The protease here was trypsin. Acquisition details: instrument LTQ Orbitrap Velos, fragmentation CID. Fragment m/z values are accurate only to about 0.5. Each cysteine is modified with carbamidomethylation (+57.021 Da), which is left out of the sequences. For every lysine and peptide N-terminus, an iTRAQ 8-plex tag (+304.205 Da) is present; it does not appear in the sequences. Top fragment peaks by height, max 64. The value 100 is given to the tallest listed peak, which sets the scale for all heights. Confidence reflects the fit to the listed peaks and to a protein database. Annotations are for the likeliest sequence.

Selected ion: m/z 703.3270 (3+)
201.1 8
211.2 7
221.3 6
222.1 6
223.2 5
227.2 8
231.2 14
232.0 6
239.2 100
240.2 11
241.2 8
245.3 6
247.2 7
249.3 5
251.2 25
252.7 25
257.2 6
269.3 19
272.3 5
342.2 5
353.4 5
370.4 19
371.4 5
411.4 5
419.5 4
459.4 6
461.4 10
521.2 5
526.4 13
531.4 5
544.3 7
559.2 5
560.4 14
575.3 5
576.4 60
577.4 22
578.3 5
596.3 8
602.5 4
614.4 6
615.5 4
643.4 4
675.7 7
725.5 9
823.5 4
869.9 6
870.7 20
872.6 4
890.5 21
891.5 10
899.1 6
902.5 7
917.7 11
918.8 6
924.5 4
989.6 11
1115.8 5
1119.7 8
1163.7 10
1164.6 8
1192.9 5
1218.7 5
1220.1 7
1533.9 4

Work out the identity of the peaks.
269.3 y2, 370.4 y3, 614.4 y5, 890.5 y7, 989.6 y8, 461.4 b1, 231.2 b1^2+, 576.4 b2, 917.7 b5, 459.4 b5^2+, 1119.7 b7, 560.4 b7^2+, 1218.7 b8, 869.9 b12^2+, 251.2 y2-H2O, 371.4 y3 M+1, 577.4 b2 M+1, 891.5 y7 M+1, 918.8 b5 M+1

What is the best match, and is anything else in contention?
RDPEDSDVFEEDTHL
Reliability: almost certain, 99%
Not ruled out: none

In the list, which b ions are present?
b1, b2, b5, b7, b8 and b12.